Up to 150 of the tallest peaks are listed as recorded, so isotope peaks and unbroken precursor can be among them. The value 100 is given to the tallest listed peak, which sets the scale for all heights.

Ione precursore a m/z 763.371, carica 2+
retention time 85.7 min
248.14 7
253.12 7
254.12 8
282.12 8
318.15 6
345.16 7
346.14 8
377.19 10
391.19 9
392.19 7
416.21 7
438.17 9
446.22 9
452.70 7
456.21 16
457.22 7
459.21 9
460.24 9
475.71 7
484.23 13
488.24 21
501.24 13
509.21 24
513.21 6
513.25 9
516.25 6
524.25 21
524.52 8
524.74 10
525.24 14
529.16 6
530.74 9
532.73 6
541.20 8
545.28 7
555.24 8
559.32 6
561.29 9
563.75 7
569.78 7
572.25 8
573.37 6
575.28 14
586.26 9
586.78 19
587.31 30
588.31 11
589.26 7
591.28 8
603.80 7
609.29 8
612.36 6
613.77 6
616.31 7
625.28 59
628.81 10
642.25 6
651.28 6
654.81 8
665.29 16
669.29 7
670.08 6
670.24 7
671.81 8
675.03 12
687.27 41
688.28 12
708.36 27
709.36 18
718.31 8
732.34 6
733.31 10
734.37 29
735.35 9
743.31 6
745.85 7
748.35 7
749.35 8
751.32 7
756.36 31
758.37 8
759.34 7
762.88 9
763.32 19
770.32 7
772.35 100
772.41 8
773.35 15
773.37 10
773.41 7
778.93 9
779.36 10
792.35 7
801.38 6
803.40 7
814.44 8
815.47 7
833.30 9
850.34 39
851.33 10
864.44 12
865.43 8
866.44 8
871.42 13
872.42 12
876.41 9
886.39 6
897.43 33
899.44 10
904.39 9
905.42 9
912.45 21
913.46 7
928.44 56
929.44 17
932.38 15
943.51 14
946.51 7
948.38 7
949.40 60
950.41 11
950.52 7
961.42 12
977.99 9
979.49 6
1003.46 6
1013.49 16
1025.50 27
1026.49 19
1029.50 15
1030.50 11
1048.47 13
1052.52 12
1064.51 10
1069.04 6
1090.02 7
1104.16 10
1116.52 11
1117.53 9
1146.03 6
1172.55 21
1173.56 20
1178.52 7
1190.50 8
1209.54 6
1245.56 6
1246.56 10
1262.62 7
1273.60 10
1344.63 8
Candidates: {"KDTEIFYQFTSF": "very strong"}
Share of listed intensity explained: 16%; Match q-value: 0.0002; Source protein: Prolyl endopeptidase (PREP, P48147); Residues: 390-401; Protein's organism: Homo sapiens; Observed mass: 1524.727 Da
Peak annotations:
y2 253.12
b4-H2O 456.21
b4-H2O 13C 457.22
y4 501.24
b8++ 513.25
b9++ 586.78
b5 587.31
b5 13C 588.31
b10-NH3++ 628.81
b11-H2O++ 671.81
b6 734.37
y6 792.35
b7 897.43
b8 1025.50
y8 1052.52
b9 1172.55
b9 13C 1173.56
b10 1273.60

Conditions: The sample under study is from Homo sapiens. Enzymatic digestion was performed using trypsin. MS instrument: timsTOF Pro.